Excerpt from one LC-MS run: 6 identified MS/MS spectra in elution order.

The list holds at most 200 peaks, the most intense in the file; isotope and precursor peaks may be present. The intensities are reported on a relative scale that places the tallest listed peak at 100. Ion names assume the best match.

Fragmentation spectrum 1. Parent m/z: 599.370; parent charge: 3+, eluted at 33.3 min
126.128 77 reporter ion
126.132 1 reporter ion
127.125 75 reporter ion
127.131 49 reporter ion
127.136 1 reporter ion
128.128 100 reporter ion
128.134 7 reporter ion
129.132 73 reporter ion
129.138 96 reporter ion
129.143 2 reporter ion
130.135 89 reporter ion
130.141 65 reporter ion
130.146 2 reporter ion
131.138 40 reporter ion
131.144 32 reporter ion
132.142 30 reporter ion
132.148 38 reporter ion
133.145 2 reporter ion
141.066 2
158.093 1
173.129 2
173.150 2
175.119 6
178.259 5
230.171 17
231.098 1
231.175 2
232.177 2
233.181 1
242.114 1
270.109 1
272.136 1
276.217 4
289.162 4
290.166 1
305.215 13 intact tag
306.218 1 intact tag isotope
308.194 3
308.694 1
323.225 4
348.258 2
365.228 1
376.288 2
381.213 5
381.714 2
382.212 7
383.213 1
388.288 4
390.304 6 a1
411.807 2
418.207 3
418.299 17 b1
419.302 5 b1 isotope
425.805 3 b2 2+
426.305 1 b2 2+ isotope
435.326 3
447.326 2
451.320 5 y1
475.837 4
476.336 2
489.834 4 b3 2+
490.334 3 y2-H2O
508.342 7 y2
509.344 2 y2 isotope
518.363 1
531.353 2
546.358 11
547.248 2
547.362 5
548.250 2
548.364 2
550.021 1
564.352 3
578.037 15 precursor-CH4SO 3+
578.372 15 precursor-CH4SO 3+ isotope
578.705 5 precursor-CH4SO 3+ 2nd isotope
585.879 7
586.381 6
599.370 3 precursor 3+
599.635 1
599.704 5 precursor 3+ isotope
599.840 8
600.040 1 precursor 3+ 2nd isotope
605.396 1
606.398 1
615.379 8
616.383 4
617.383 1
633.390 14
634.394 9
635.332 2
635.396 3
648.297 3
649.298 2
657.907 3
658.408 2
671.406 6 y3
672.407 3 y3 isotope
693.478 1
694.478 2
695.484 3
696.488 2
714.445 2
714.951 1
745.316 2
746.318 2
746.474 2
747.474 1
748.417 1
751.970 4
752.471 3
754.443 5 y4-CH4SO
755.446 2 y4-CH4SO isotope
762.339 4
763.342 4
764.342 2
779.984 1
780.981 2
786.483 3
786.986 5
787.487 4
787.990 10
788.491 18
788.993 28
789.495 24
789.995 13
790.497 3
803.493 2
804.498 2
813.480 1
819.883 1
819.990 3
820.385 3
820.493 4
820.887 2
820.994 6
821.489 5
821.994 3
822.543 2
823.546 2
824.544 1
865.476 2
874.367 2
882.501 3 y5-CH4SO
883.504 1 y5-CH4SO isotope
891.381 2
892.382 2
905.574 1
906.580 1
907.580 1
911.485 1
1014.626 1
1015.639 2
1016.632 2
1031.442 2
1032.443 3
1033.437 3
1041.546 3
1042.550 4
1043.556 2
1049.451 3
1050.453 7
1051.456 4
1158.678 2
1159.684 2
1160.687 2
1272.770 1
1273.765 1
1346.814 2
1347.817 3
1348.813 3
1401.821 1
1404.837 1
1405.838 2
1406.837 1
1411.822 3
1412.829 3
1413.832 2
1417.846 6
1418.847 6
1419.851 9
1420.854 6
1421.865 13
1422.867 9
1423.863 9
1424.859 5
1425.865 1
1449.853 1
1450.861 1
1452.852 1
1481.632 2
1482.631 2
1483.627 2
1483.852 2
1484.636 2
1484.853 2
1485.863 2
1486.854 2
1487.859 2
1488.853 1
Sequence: (tmtpro)-LK(tmtpro)QM(ox)YGK(tmtpro), probability 90%

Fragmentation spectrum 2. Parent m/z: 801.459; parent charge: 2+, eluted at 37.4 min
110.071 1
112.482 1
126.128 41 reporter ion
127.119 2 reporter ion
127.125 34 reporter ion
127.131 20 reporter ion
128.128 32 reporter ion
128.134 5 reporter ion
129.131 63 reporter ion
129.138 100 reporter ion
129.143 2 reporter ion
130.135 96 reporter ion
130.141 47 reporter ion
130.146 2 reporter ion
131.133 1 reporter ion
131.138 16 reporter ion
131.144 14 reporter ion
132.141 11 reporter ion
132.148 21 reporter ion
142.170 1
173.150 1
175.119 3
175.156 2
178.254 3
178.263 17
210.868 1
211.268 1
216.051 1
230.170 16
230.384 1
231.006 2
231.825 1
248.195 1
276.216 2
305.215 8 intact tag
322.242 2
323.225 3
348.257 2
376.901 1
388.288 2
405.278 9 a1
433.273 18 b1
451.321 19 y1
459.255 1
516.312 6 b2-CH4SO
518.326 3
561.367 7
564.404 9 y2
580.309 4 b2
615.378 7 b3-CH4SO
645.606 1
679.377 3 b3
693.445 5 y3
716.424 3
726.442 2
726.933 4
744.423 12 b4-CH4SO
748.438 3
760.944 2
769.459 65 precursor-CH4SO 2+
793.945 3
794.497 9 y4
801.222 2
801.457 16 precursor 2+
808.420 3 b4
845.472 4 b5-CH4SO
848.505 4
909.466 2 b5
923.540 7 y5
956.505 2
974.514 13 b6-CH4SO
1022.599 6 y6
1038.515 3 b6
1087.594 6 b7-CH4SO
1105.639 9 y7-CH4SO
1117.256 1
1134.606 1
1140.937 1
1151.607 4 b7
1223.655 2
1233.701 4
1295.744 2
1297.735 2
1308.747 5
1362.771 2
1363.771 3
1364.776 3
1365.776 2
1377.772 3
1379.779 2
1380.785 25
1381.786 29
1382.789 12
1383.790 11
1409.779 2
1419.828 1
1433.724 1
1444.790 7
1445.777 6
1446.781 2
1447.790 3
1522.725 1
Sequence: (tmtpro)-QM(ox)VETELK(tmtpro), probability 99%

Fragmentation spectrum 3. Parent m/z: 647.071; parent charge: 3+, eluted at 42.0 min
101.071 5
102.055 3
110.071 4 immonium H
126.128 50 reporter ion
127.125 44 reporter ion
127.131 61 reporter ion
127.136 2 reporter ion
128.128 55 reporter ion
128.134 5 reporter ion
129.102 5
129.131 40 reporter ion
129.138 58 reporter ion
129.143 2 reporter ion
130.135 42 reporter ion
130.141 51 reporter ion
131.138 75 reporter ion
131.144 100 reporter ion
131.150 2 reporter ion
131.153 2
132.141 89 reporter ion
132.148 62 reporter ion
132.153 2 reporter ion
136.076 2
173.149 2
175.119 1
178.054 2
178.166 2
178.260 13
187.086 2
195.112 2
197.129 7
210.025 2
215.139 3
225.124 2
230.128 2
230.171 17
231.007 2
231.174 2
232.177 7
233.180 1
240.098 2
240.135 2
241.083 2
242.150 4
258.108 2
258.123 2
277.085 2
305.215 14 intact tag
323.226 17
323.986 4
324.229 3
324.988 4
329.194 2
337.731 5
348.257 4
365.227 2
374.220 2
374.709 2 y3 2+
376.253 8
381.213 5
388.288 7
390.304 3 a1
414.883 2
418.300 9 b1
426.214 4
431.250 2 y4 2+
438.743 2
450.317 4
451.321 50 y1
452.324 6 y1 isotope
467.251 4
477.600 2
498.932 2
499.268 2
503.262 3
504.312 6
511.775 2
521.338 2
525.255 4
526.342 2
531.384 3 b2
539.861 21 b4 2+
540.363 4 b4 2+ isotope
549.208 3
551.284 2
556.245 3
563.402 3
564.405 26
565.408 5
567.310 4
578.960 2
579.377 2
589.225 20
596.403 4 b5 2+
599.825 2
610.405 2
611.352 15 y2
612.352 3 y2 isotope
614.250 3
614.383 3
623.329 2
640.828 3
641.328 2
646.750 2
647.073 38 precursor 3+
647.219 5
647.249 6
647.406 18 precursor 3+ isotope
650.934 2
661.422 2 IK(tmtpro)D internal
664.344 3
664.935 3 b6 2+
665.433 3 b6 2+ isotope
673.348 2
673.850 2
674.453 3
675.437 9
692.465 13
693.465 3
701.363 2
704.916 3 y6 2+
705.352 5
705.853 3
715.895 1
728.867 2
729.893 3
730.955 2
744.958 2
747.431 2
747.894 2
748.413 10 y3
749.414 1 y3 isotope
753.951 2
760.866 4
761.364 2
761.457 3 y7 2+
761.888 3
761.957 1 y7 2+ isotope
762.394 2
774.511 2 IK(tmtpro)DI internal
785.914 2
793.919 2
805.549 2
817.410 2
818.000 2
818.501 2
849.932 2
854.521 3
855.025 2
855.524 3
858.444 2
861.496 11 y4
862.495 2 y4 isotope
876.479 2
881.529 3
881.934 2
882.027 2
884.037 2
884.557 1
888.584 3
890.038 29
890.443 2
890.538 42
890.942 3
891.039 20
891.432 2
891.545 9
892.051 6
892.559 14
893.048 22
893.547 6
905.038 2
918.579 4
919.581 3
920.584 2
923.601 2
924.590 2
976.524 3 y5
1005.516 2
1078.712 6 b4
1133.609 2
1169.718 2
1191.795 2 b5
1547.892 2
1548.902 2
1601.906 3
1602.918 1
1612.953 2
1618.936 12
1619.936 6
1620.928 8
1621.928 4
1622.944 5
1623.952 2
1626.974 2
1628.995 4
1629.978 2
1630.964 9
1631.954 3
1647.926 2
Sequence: (tmtpro)-IIK(tmtpro)DIHC(cam)K(tmtpro), probability 99%

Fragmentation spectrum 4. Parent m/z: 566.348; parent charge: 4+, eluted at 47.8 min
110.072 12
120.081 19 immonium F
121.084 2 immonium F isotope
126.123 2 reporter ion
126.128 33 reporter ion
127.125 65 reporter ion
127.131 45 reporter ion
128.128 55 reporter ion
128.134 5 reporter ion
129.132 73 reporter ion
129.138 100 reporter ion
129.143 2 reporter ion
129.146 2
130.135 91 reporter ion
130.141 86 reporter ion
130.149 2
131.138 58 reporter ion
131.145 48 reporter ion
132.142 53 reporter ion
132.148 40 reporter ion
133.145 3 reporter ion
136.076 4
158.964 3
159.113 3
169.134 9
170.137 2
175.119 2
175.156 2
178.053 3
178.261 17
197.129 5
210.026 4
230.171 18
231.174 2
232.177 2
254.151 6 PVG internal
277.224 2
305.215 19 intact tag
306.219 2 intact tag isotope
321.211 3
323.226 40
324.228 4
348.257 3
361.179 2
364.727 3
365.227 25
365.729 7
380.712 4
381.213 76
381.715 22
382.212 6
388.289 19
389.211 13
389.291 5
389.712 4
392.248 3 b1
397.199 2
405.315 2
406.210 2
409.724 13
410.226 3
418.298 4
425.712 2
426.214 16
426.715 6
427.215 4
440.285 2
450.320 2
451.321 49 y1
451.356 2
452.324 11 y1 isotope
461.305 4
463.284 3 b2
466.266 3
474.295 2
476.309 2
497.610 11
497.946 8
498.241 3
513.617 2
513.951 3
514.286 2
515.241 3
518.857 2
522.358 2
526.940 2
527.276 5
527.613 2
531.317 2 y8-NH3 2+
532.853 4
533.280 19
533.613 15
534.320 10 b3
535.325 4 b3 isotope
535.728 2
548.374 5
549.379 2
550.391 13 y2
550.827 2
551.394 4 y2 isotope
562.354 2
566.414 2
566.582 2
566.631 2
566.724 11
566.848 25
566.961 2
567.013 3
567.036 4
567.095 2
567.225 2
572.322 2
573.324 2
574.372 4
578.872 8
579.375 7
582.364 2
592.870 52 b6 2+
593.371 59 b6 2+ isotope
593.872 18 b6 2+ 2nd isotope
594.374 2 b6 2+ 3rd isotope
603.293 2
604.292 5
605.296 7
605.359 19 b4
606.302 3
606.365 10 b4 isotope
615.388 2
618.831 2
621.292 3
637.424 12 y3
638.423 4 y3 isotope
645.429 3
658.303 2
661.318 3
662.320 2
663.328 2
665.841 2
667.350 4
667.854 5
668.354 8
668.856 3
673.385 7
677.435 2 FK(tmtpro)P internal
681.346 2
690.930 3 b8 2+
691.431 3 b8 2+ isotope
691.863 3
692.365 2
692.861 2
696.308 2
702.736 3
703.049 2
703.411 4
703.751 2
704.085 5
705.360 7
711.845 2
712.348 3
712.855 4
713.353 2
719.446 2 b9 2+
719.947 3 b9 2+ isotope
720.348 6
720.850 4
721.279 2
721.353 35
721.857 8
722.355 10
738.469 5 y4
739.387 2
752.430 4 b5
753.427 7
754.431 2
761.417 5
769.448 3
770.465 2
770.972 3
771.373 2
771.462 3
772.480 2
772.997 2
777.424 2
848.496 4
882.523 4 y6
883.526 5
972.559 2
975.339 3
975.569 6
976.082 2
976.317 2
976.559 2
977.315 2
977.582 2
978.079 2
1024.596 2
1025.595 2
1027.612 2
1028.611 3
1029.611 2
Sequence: (tmtpro)-SAAAFK(tmtpro)PVGSTSVK(tmtpro), probability 99%

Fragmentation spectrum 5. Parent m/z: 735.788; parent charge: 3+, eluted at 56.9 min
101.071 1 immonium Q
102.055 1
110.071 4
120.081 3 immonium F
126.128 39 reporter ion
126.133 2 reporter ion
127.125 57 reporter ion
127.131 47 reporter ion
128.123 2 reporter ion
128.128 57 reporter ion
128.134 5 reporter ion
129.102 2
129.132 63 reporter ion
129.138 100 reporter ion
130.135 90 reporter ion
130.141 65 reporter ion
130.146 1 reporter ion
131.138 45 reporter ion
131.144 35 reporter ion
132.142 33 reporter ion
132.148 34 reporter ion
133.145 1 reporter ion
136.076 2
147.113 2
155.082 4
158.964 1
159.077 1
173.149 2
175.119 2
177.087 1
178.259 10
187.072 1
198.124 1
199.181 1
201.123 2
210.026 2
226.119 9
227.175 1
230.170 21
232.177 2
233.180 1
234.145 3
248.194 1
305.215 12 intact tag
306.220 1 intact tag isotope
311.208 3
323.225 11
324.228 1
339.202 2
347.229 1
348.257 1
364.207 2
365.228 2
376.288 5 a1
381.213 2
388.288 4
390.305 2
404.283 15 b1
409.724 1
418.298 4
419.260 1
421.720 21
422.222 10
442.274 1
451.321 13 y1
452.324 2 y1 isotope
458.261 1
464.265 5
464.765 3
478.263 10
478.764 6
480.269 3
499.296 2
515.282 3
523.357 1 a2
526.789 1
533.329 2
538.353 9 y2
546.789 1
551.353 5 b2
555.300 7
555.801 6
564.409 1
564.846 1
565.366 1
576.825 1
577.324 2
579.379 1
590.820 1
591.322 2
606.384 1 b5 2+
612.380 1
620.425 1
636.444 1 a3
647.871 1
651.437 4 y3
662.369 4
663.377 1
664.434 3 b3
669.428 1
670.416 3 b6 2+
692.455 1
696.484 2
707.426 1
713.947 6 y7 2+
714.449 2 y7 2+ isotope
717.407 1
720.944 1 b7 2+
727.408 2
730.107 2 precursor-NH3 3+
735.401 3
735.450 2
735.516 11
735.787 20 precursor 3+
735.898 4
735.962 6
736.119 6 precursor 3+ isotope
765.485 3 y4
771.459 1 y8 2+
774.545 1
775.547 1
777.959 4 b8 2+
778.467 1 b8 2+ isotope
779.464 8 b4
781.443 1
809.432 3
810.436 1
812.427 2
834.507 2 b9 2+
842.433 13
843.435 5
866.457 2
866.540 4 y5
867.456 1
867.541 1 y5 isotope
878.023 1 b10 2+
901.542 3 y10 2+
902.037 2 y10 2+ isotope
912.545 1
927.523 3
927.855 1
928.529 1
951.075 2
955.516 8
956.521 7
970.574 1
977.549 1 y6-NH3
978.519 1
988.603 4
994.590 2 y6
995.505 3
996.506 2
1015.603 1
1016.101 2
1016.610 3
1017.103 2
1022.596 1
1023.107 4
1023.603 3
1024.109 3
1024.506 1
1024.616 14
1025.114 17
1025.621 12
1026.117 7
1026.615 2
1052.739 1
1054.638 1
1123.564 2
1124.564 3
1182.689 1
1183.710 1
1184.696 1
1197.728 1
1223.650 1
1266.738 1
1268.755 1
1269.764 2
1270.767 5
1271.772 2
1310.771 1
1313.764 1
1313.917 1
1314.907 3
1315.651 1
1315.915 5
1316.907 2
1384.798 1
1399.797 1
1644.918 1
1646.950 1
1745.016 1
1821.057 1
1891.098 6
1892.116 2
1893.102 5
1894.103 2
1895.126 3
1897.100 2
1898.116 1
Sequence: (tmtpro)-VFIDK(tmtpro)QTNLSK(tmtpro), probability 99%

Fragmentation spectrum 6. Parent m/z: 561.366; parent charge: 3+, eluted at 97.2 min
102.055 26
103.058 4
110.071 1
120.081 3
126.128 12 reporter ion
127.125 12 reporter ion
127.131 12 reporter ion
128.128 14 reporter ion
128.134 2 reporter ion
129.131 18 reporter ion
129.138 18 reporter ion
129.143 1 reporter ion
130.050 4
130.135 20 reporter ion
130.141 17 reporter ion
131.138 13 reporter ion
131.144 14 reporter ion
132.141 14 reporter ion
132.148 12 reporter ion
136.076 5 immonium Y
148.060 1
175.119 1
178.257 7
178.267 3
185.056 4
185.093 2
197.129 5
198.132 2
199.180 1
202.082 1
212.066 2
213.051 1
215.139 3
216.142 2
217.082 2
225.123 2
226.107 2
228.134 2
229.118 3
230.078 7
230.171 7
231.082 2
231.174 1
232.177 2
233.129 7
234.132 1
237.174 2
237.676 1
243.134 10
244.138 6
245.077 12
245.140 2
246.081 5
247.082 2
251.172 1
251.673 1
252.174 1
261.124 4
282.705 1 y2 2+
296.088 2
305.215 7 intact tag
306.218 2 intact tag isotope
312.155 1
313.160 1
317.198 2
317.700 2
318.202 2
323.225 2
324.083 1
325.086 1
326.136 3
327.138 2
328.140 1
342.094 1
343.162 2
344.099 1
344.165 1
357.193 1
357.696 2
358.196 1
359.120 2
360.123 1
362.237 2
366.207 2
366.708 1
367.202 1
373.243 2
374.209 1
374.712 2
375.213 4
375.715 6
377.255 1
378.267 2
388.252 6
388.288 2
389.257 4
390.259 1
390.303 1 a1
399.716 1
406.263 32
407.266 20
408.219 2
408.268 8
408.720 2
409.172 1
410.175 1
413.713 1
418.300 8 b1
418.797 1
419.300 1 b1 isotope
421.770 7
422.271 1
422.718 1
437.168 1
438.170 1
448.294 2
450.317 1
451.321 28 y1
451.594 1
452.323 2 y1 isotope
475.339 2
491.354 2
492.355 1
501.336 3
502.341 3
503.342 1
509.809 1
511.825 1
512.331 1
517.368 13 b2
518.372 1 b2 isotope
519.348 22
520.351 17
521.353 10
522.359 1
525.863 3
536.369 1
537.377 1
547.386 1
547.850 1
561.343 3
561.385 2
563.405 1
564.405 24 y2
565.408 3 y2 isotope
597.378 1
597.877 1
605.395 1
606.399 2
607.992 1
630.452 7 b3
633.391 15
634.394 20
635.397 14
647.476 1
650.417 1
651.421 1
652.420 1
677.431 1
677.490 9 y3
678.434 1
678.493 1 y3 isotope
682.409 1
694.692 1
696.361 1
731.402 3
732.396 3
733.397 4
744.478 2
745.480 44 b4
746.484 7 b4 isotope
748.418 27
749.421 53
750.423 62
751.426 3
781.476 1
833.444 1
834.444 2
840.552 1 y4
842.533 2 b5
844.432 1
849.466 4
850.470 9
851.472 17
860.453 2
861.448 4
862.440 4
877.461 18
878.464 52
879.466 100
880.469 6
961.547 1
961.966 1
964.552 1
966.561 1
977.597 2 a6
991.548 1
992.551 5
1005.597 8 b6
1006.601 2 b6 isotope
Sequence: (tmtpro)-LVLDPYLLK(tmtpro), probability 99%

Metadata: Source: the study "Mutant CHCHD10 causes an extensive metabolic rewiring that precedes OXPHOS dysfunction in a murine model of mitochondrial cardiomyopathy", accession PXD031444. This one is from Mus musculus. Sample conditions: material: heart. Enzyme used for proteolysis: trypsin. MS2 spectra: HCD, acquired on Orbitrap Fusion Lumos.